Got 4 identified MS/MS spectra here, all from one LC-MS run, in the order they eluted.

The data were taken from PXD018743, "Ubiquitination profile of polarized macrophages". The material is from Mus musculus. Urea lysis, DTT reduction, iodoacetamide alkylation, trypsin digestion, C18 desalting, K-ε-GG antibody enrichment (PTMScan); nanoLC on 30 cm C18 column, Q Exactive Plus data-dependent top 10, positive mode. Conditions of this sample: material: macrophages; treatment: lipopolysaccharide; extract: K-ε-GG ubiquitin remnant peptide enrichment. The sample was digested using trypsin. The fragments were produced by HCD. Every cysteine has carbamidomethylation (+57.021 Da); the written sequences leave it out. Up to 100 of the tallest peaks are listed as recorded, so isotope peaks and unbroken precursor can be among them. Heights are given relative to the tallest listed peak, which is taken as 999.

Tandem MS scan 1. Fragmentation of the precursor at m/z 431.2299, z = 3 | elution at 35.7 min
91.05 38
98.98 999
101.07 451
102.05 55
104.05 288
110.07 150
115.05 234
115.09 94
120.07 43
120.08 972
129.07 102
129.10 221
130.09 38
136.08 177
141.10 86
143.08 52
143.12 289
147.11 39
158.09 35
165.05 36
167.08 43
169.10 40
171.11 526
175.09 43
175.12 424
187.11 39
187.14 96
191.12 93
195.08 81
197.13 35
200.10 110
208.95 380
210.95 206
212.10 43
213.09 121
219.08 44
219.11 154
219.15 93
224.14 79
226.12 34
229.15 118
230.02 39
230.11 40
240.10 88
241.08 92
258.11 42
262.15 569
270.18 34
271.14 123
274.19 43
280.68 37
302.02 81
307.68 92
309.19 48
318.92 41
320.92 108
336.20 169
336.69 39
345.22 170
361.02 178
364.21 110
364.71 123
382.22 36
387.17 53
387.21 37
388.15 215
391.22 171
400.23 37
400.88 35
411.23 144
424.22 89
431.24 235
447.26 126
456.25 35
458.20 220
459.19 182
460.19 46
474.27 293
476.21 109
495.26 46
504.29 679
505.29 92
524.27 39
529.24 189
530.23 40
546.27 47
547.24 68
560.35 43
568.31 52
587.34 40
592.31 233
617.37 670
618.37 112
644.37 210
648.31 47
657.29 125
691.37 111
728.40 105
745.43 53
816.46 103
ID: QEFAAQLK[GG]SR, probability 99%
Calculated monoisotopic mass: 1290.6680 Da | Precursor error: -0.1 ppm | Share of listed intensity explained: 46% | Bond coverage: 7 of 9 | Observed mass: 1290.668 Da
Interpreted peaks: a(1) (101.07), imm(E) (102.05), AA-CO internal (115.09), imm(F) (120.08), AA internal (143.08), y(1)-NH3 (158.09), y(1) (175.12), FA-CO internal (191.12), AQ internal (200.10), FA internal (219.11), a(2) (230.11), b(2)-H2O (240.10), b(2)-NH3 (241.08), b(2) (258.11), y(2) (262.15), AAQ internal (271.14), y(4)++ (309.19), y(5)-H2O++ (364.21), y(5)-NH3++ (364.71), b(3)-H2O (387.17), b(3)-NH3 (388.15), b(4)-H2O (458.20), b(4)-NH3 (459.19), b(4)-NH3 isotope (460.19), b(4) (476.21), y(3) (504.29), y(3) isotope (505.29), b(5)-H2O (529.24), b(5)-NH3 (530.23), b(5) (547.24), y(4) (617.37), y(4) isotope (618.37), b(6)-H2O (657.29), y(5)-NH3 (728.40), y(5) (745.43), y(6) (816.46)

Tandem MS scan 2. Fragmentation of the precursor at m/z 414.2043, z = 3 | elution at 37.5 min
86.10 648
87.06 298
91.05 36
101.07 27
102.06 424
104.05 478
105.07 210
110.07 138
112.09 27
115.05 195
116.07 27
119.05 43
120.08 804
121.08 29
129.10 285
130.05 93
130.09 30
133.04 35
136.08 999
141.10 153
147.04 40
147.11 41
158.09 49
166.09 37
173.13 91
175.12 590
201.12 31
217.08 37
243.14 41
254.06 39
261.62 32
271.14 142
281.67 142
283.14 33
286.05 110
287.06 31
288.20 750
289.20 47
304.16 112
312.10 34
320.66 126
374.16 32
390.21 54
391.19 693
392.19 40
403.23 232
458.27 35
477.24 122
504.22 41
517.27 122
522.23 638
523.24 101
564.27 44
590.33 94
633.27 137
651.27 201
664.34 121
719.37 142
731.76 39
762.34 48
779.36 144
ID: FK[GG]SLEMSER, probability 98%
Calculated monoisotopic mass: 1239.5918 Da | Precursor error: -0.6 ppm | Share of listed intensity explained: 53% | Bond coverage: 7 of 8 | Observed mass: 1239.591 Da
Interpreted peaks: imm(L/I) (86.10), imm(E) (102.06), imm(M) (104.05), imm(R-NH3) (112.09), imm(F) (120.08), imm(F) isotope (121.08), y(1)-NH3 (158.09), SL-CO internal (173.13), y(1) (175.12), SL internal (201.12), SE internal (217.08), y(4)++ (261.62), y(2) (304.16), y(3)-NH3 (374.16), b(2) (390.21), y(3) (391.19), b(3) (477.24), y(4)-H2O (504.22), y(4) (522.23), y(4) isotope (523.24), b(4) (590.33), y(5)-H2O (633.27), y(5) (651.27), b(5) (719.37)

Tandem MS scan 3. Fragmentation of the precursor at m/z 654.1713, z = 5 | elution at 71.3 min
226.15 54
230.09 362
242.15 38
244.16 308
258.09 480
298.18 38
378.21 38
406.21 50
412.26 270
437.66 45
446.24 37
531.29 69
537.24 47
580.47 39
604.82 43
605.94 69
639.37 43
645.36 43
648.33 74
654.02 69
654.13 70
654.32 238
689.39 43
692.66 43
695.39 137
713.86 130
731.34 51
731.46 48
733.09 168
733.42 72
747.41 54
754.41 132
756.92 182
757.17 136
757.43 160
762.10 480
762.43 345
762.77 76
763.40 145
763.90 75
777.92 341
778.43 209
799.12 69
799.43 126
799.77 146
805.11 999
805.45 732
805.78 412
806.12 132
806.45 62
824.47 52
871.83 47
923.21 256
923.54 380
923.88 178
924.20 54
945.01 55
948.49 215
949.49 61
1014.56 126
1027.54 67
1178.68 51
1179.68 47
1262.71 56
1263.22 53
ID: AGIPCPTVVLLKKHILVMSFIGHDQVPAPK via the M+1 peak, probability 90%
Calculated monoisotopic mass: 3264.8243 Da | Share of listed intensity explained: 26% | Bond coverage: 14 of 29 | Observed mass: 3265.820 Da (M+1 peak)
Interpreted peaks: y(2)-H2O (226.15), b(3) (242.15), y(2) (244.16), y(3)-NH3 (298.18), y(4) (412.26), y(8)++ (446.24), y(10)++ (531.29), y(11)++ (604.82), y(6) (639.37), y(12)++ (648.33), y(13)++ (713.86), y(7) (754.41), y(14)++ (763.40), y(14)++ isotope (763.90), y(25)+++ (923.21), y(25)+++ isotope (923.54), y(25)+++ 2nd isotope (923.88), y(17)++ (945.01), y(9) (948.49), y(9) isotope (949.49)

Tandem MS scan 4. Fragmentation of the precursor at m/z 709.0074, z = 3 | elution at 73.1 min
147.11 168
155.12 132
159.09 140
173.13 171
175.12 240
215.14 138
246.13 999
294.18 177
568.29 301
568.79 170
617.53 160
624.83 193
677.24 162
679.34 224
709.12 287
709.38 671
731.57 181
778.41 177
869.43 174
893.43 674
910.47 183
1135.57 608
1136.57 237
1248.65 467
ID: CLDCQTVIK[GG]DVEQQFK, probability 99%
Calculated monoisotopic mass: 2123.9980 Da | Precursor error: +1.1 ppm | Share of listed intensity explained: 65% | Bond coverage: 8 of 15 | Observed mass: 2124.000 Da
Interpreted peaks: y(1) (147.11), a(2) (246.13), y(2) (294.18), y(8)++ (568.29), y(8)++ isotope (568.79), y(9)++ (624.83), b(5) (677.24), y(5) (679.34), y(6) (778.41), y(7) (893.43), y(8) (1135.57), y(8) isotope (1136.57), y(9) (1248.65)